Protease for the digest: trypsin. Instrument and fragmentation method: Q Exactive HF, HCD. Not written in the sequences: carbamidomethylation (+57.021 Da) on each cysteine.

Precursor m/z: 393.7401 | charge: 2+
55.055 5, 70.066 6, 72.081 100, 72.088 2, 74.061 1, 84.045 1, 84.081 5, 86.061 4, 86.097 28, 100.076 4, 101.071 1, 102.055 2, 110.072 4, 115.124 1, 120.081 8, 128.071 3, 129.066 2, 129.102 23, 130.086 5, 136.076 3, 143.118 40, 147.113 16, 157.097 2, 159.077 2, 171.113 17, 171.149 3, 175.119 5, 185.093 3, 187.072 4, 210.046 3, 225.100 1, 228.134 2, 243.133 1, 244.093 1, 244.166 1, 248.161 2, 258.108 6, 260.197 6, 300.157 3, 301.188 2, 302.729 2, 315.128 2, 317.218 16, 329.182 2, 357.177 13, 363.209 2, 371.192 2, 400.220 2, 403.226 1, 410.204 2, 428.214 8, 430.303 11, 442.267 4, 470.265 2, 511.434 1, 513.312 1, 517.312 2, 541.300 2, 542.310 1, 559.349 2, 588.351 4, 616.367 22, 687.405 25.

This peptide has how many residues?
8 amino acid residues.

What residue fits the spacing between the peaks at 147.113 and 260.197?
Measured gap 113.084 versus residue mass 113.084: a match to leucine or isoleucine (L/I).

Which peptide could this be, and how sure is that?
VAGEIGIK
How sure: 0.99
Next best: none close

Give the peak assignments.
y1 at 147.113, y2 at 260.197, y3 at 317.218, y4 at 430.303, y5 at 559.349, y6 at 616.367, y7 at 687.405, b2 at 171.113, b3 at 228.134, b4 at 357.177, b5 at 470.265, y1-H2O at 129.102, y1-NH3 at 130.086, a2 at 143.118, a4 at 329.182, a5 at 442.267, internal AG-CO at 101.071, internal AG at 129.066, internal GE-CO at 159.077, internal GE at 187.072, internal EI at 243.133, internal AGE at 258.108, internal GEI at 300.157, internal AGEI at 371.192, imm V at 72.081, imm E-H2O at 84.045, imm K-NH3 at 84.081, imm L/I at 86.097, imm E at 102.055

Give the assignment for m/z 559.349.
m/z 559.349 is labelled y5, which refers to the last 5 residues (EIGIK), charge 1+.